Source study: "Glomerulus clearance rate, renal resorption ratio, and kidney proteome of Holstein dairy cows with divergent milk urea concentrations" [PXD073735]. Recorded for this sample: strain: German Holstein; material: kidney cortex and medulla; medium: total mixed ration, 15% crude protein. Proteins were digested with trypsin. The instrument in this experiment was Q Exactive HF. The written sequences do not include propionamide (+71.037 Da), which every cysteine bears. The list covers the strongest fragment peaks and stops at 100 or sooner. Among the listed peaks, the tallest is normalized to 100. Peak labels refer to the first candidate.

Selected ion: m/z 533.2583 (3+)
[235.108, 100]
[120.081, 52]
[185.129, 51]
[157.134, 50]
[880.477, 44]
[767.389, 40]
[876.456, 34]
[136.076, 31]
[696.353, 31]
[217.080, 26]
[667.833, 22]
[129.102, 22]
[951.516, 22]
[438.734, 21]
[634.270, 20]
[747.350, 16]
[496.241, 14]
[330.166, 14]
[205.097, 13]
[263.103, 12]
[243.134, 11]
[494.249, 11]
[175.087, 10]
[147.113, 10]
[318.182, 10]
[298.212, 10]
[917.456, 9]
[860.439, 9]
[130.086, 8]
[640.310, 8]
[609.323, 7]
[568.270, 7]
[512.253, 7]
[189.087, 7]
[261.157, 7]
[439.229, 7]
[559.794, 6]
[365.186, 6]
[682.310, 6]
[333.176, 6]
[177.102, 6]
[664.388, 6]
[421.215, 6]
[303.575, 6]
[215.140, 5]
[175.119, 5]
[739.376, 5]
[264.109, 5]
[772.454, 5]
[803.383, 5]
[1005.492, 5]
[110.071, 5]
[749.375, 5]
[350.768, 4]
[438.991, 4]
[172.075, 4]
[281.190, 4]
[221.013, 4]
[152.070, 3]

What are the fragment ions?
147.113 (y1+ +K), 365.186 (y3+ +M(ox)A), 512.253 (y4+ +F), 640.310 (y5+ +Q), 803.383 (y6+ +Y), 568.270 (b5+), 682.310 (b6+ +N), 129.102 (y1-H2O+), 130.086 (y1-NH3+), 739.376 (y6-CH4SO+), 120.081 (F immonium), 136.076 (Y immonium)

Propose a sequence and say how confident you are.
- NPEQVNLYQFM(ox)AK: 90%
Probable co-eluting peptide: LALASLGYEK/2 at m/z 532.80, with 185.129 (b2+), 298.212 (b3+), 496.241 (y4+), 609.323 (y5+), 696.353 (y6+), 767.389 (y7+), 880.477 (y8+), 951.516 (y9+)